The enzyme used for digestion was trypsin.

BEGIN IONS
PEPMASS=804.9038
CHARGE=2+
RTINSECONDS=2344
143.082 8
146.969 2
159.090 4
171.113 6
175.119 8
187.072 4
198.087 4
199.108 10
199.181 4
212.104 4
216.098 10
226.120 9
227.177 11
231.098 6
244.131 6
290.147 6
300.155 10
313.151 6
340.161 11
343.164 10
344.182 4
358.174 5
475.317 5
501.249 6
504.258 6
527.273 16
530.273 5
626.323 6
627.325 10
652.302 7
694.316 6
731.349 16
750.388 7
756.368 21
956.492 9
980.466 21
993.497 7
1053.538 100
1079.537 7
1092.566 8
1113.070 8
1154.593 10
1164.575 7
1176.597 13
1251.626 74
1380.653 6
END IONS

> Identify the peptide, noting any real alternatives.
1. AATNPTPSIESFAFR, 0.99

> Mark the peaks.
* 143.082 = b_2
* 171.113 = internal PT-CO
* 175.119 = y_1
* 198.087 = internal TN-H2O
* 199.108 = internal PT
* 212.104 = internal NP
* 216.098 = internal TN
* 226.120 = b_3-H2O
* 244.131 = b_3
* 313.151 = internal TNP
* 340.161 = b_4-H2O
* 358.174 = b_4
* 527.273 = y_9^2
* 626.323 = y_11^2
* 627.325 = y_5
* 756.368 = y_6
* 956.492 = y_8
* 1053.538 = y_9
* 1154.593 = y_10
* 1251.626 = y_11
Further peaks fit a co-eluting peptide: INDWVSLQENFDK, 2+, precursor 804.39. Ions: b_3 343.164, y_8 980.466, y_9 1079.537, y_11 1380.653